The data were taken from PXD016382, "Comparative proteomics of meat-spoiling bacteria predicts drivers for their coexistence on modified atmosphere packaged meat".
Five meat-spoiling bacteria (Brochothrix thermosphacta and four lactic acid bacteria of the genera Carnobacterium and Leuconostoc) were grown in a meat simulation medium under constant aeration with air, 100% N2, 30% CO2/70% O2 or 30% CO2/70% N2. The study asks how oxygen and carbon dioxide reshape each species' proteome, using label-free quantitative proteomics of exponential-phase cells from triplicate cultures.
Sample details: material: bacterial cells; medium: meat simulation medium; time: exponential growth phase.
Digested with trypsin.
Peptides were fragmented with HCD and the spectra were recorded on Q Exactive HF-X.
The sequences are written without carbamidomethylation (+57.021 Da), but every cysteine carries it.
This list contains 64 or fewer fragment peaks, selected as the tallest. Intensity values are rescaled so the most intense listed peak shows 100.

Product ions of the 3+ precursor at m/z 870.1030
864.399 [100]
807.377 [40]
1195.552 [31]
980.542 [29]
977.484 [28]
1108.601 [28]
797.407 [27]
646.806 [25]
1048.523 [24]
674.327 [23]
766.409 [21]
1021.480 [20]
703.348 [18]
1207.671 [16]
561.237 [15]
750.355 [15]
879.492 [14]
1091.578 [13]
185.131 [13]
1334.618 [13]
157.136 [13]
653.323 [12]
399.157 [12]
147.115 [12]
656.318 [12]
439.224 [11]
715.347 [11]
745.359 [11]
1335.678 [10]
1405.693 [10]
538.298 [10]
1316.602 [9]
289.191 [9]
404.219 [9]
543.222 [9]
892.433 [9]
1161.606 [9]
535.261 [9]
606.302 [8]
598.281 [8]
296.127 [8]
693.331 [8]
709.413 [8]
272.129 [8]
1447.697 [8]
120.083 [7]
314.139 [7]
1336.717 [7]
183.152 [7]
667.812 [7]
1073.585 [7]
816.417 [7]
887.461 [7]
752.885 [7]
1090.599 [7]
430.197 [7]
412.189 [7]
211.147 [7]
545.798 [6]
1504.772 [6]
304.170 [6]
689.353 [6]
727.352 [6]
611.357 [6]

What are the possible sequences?
AGTEAMIAFEPDTIIALGGGSAMDAAK
Match probability: 99%

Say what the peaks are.
120.083 is immonium F; 147.115 is y1; 157.136 is internal IA-CO; 185.131 is internal IA; 289.191 is y3; 296.127 is internal PDT-H2O; 314.139 is internal PDT; 404.219 is y4; 412.189 is b5-H2O; 430.197 is b5; 535.261 is y5; 561.237 is b6; 606.302 is y6; 656.318 is b7-H2O; 674.327 is b7; 693.331 is y7; 727.352 is b8-H2O; 745.359 is b8; 750.355 is y8; 807.377 is y9; 864.399 is y10; 892.433 is b9; 977.484 is y11; 1021.480 is b10; 1048.523 is y12; 1161.606 is y13; 1316.602 is b13-H2O; 1334.618 is b13; 1447.697 is b14

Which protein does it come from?
Aldehyde-alcohol dehydrogenase (CKN69_12380, A0A2R8A1J6, Carnobacterium divergens), residues 535 to 561 (not unique: other genes encoding it, 1).

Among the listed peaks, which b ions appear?
b5, b6, b7, b8, b9, b10, b13 and b14.

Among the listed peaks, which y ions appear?
y1, y3, y4, y5, y6, y7, y8, y9, y10, y11, y12 and y13.